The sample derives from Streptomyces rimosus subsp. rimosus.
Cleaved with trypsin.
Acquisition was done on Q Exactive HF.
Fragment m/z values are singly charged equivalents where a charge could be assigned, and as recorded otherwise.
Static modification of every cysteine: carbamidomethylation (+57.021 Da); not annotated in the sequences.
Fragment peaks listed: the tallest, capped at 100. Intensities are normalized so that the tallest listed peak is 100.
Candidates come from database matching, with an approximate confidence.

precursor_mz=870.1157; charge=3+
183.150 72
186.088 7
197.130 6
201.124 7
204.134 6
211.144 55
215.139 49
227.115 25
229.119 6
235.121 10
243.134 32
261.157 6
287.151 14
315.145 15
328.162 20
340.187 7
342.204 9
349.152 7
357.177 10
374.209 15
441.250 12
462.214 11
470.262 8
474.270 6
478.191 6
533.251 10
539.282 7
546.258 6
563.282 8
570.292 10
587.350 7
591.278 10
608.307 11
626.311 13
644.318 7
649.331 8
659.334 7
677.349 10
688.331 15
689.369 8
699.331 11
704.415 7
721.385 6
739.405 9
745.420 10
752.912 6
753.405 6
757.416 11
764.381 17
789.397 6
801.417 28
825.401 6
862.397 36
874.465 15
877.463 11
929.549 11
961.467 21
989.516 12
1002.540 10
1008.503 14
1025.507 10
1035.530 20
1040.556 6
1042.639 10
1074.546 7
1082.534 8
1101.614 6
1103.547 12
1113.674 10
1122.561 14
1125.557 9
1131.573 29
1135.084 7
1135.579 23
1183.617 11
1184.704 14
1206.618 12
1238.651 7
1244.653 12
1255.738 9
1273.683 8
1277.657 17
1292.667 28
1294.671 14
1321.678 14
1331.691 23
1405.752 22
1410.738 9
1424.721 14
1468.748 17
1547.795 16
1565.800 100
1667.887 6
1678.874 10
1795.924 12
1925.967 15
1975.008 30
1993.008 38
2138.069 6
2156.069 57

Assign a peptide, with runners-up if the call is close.
#1 LEPLYGQELPHSLGLVYEELTAH (99%)

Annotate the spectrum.
183.15,internal-PL-28
186.09,internal-GQ
201.12,internal-SL
211.14,internal-PL
215.14,a2
227.12,y2
235.12,internal-PH
243.13,b2
328.16,y3
340.19,b3
349.15,internal-YGQ
374.21,internal-PLY
441.25,y4
478.19,internal-YGQE
570.29,y5
688.33,internal-PLYGQE
699.33,y6
801.42,b7
862.40,y7
961.47,y8
1074.55,y9
1131.57,y10
1135.08,y20(2+)
1183.62,y21(2+)
1244.65,y11
1277.66,b11
1331.69,y12
1468.75,y13
1547.80,y14-18
1565.80,y14
1678.87,y15
1975.01,y18-18
1993.01,y18
2138.07,y19-18
2156.07,y19

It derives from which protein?
Decarbamoylnovobiocin carbamoyltransferase (novN, A0ABY3YVV6), residues 166 to 188.